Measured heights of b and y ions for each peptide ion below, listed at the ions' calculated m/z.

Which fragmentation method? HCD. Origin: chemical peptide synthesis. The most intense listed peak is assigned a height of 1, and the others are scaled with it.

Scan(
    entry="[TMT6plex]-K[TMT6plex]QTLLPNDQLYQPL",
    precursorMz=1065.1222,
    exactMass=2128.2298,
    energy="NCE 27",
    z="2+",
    peaks=[(132.1019,0.040,"y1"),(229.1547,0.320,"y2"),(357.2133,0.050,"y3"),(587.4281,0.020,"b1"),(627.4027,0.020,"b7(2+)"),(684.9162,0.260,"b8(2+)"),(715.4867,0.020,"b2"),(748.9455,0.290,"b9(2+)"),(761.4192,0.010,"y6"),(805.4875,0.500,"b10(2+)"),(816.5344,0.020,"b3"),(887.0192,0.460,"b11(2+)"),(929.6184,0.080,"b4"),(951.0485,1.000,"b12(2+)"),(1042.7025,0.260,"b5"),(1087.5419,0.040,"y9"),(1368.8251,0.030,"b8"),(1496.8837,0.010,"b9"),(1609.9678,0.020,"b10"),(1773.0311,0.010,"b11")]
)

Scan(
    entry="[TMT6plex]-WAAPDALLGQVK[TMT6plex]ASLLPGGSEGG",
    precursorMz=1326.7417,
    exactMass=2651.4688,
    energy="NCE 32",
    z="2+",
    peaks=[(416.2495,0.150,"b1"),(487.2866,0.230,"b2"),(558.3237,0.480,"b3"),(560.2311,0.650,"y7"),(673.3151,0.110,"y8"),(770.4034,0.220,"b5"),(841.4406,0.060,"b6"),(855.0112,0.110,"b12(2+)"),(890.5297,0.100,"b13(2+)"),(934.0457,0.160,"b14(2+)"),(944.4683,0.020,"y11"),(954.5247,0.090,"b7"),(990.5878,0.420,"b15(2+)"),(1047.1298,1.000,"b16(2+)"),(1067.6086,0.120,"b8"),(1124.1669,0.050,"b18(2+)"),(1152.6776,0.070,"b19(2+)"),(1196.1936,0.050,"b20(2+)"),(1252.6887,0.060,"b10"),(1260.7150,0.100,"b21(2+)"),(1289.2257,0.040,"b22(2+)"),(1301.7262,0.070,"y12"),(1351.7572,0.040,"b11"),(1400.7947,0.040,"y13"),(1585.8748,0.050,"y15"),(1698.9587,0.020,"y16"),(1709.0150,0.020,"b12"),(1883.0800,0.040,"y18")]
)

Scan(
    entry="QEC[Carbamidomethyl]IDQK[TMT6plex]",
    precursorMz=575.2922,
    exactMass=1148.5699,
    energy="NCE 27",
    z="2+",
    peaks=[(258.1085,0.220,"b2"),(376.2757,0.460,"y1"),(418.1391,0.180,"b3"),(446.7416,0.260,"y5(2+)"),(504.3343,0.360,"y2"),(531.2231,0.090,"b4"),(619.3613,1.000,"y3"),(732.4453,0.240,"y4"),(892.4760,0.370,"y5")]
)

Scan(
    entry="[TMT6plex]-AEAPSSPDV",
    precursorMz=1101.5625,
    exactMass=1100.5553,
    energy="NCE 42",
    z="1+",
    peaks=[(233.1132,0.030,"y2"),(301.2073,0.480,"b1"),(330.1660,0.160,"y3"),(417.1980,0.020,"y4"),(430.2499,1.000,"b2"),(501.2870,0.290,"b3"),(598.3398,0.060,"b4"),(601.2828,0.010,"y6"),(685.3718,0.060,"b5"),(772.4039,0.020,"b6")]
)

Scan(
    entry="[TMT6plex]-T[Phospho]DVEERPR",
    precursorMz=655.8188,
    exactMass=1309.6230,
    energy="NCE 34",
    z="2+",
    peaks=[(175.1190,0.130,"y1"),(272.1717,0.890,"y2"),(411.1842,0.400,"b1"),(428.2728,0.270,"y3"),(450.7303,0.120,"y7(2+)"),(526.2112,0.740,"b2"),(557.3154,0.500,"y4"),(686.3580,0.150,"y5"),(754.3221,0.370,"b4"),(785.4265,1.000,"y6"),(900.4534,0.490,"y7")]
)

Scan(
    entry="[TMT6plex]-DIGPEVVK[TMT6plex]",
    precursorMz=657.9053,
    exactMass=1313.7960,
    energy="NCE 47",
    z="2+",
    peaks=[(345.1971,1.000,"b1"),(376.2757,0.450,"y1"),(458.2812,0.200,"b2"),(475.3441,0.430,"y2"),(515.3027,0.250,"b3"),(612.3555,0.040,"b4"),(703.4551,0.030,"y4"),(800.5079,0.040,"y5"),(840.4664,0.150,"b6"),(857.5294,0.040,"y6"),(970.6135,0.020,"y7")]
)

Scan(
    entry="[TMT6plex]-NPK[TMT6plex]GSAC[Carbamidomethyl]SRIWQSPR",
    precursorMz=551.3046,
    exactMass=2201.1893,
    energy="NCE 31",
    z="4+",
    peaks=[(175.1190,0.222,"y1"),(272.1717,0.111,"y2"),(337.1745,0.037,"y5(2+)"),(344.2131,0.407,"b1"),(359.2037,0.130,"y3"),(399.7655,0.130,"b3(2+)"),(471.7923,0.056,"b5(2+)"),(472.9309,0.352,"b9(3+)"),(487.2623,0.222,"y4"),(507.3109,0.241,"b6(2+)"),(510.6256,0.074,"b10(3+)"),(572.6520,0.074,"b11(3+)"),(587.3262,0.185,"b7(2+)"),(615.3383,0.315,"b12(3+)"),(620.3351,1.000,"y14(3+)"),(630.8422,0.074,"b8(2+)"),(644.3489,0.519,"b13(3+)"),(673.3416,0.296,"y5"),(674.3329,0.167,"y11(2+)"),(676.6998,0.185,"b14(3+)"),(702.8437,0.056,"y12(2+)"),(786.4257,0.130,"y6")]
)

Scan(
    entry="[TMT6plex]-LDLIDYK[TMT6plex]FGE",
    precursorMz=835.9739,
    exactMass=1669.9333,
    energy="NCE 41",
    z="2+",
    peaks=[(343.2543,0.180,"b1"),(458.2812,1.000,"b2"),(571.3653,0.350,"b3"),(660.4024,0.060,"b7(2+)"),(684.4493,0.140,"b4"),(709.4082,0.120,"y4"),(733.9366,0.010,"b8(2+)"),(762.4473,0.010,"b9(2+)"),(799.4763,0.480,"b5"),(872.4716,0.200,"y5"),(962.5396,0.070,"b6"),(987.4985,0.080,"y6"),(1100.5825,0.030,"y7"),(1213.6666,0.030,"y8"),(1328.6936,0.030,"y9")]
)

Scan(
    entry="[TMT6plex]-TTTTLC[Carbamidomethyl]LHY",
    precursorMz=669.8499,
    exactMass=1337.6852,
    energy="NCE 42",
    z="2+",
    peaks=[(182.0812,0.020,"y1"),(319.1401,0.290,"y2"),(331.2179,0.140,"b1"),(432.2656,0.150,"b2"),(533.3132,0.320,"b3"),(592.2548,0.020,"y4"),(634.3609,1.000,"b4"),(747.4450,0.590,"b5"),(907.4756,0.420,"b6"),(1020.5597,0.030,"b7")]
)

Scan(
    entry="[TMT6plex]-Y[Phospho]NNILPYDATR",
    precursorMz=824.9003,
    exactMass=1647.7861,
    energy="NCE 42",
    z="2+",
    peaks=[(175.1190,0.520,"y1"),(276.1666,0.080,"y2"),(347.2037,1.000,"y3"),(462.2307,0.080,"y4"),(473.1999,0.170,"b1"),(587.2428,0.130,"b2"),(625.2940,0.030,"y5"),(701.2857,0.620,"b3"),(722.3468,0.320,"y6"),(814.3698,0.270,"b4"),(835.4308,0.100,"y7"),(927.4539,0.150,"b5"),(948.5149,0.040,"y8"),(1062.5579,0.030,"y9"),(1176.6007,0.050,"y10")]
)